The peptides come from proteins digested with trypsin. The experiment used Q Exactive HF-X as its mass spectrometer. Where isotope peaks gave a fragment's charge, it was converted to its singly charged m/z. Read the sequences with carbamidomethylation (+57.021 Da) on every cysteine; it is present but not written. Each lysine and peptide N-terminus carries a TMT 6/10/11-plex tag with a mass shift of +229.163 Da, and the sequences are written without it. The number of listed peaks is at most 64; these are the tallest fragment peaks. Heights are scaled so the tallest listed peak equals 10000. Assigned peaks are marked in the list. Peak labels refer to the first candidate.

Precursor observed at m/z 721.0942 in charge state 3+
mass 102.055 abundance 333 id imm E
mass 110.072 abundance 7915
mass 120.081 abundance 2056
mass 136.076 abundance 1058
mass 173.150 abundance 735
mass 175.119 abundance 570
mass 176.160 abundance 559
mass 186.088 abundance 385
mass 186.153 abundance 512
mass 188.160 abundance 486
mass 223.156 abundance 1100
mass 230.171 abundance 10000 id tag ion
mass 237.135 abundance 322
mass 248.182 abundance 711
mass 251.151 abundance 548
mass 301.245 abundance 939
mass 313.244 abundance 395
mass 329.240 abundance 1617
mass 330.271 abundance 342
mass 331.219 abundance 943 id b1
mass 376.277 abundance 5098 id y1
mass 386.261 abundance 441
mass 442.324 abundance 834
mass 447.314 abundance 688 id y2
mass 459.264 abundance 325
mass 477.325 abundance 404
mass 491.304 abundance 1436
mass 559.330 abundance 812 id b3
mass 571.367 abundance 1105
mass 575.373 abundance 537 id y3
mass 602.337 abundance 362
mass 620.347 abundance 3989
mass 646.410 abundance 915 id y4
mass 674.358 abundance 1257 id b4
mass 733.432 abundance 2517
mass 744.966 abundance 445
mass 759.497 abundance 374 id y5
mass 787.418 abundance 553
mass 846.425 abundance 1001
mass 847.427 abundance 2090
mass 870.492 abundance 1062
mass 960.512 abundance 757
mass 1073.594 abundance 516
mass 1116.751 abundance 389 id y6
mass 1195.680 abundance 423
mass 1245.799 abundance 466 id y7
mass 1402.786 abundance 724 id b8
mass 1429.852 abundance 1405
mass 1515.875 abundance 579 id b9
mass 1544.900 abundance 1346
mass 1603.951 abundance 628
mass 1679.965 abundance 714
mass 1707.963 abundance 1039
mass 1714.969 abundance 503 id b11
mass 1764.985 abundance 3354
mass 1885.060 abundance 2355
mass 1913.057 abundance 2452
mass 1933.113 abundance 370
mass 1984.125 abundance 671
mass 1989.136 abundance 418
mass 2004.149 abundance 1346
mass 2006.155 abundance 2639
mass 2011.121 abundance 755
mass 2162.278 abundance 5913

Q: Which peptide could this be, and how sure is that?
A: TIDDLEEKLAQAK, 99%

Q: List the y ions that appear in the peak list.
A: y1, y2, y3, y4, y5, y6 and y7.

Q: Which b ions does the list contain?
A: b1, b3, b4, b8, b9 and b11.